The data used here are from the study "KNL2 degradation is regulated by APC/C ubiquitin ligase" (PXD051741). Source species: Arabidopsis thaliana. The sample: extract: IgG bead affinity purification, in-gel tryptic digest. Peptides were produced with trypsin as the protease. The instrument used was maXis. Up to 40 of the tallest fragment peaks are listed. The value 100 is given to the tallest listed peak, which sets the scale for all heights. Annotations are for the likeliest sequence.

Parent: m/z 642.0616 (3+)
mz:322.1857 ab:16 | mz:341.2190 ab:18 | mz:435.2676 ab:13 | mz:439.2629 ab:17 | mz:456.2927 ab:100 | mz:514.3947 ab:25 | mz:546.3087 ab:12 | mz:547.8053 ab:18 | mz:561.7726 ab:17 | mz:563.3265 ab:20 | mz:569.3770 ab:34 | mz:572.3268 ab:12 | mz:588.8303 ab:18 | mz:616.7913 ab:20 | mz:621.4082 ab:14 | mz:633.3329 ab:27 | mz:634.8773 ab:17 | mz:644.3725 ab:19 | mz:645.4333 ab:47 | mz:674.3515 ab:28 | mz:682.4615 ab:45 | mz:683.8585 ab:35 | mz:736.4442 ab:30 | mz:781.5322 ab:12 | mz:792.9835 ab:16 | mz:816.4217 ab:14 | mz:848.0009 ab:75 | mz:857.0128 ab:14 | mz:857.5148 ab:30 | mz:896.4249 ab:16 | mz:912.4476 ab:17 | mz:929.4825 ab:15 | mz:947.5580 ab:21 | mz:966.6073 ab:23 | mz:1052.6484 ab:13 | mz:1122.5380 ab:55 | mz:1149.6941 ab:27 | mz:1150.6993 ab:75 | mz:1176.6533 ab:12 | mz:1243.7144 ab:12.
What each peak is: 456.2927: y4; 569.3770: y5 +I; 682.4615: y6 +L; 781.5322: y7 +V; 1052.6484: y10 +SPS; 1149.6941: y11 +P; 341.2190: b3 +LVQ; 572.3268: b11^2; 439.2629: y4-NH3; 634.8773: y12-H2O^2; 848.0009: y16-NH3^2; 563.3265: b11-H2O^2; 322.1857: internal-LAH
Peptide call: LVQLLAHPSPSVLIPALR
Assignment confidence: 90%
Modifications: none; Molecular formula: C90H154N24O22; Calculated monoisotopic mass: 1923.1670 Da; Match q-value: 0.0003; Order not shown by the fragments: L1-Q3, L4-H7, S9-S11, P15-R18